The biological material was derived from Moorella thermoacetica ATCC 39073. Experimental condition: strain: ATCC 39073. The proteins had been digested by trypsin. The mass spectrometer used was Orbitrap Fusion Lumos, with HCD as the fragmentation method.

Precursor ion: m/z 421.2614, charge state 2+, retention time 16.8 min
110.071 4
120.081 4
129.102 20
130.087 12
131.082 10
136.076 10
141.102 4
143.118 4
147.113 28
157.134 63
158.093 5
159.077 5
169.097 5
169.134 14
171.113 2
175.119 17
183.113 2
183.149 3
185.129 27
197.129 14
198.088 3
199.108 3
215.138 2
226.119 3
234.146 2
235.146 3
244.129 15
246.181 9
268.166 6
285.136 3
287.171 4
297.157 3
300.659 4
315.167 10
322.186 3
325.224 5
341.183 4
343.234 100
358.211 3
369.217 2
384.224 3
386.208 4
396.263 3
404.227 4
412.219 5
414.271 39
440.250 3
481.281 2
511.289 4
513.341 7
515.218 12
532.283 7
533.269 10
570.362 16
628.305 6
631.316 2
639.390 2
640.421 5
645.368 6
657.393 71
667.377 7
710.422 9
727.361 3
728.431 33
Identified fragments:
129.102: y1-H2O
130.087: y1-NH3
131.082: internal-AS-CO
141.102: internal-AP-CO
143.118: internal-VA-CO
147.113: y1
157.134: a2
159.077: internal-AS
169.097: internal-AP
169.134: internal-PV-CO
171.113: internal-VA
185.129: b2
197.129: internal-PV
226.119: internal-SGV-H2O
244.129: internal-SGV
246.181: y2
268.166: internal-VAP
315.167: internal-ASGV
325.224: y3-H2O
343.234: y3
396.263: y4-H2O
414.271: y4
481.281: b6-H2O
513.341: y5
570.362: y6
657.393: y7
710.422: y8-H2O
728.431: y8
Possible sequences:
* LASGVAPVK (0.99)
PTMs: none | Matched intensity: 76%
Likely interfering peptide: GGREDLVEQTR, charge 3, m/z 420.55; its peaks: y1 175.119, y3 404.227, b5 515.218, y4 533.269, b6 628.305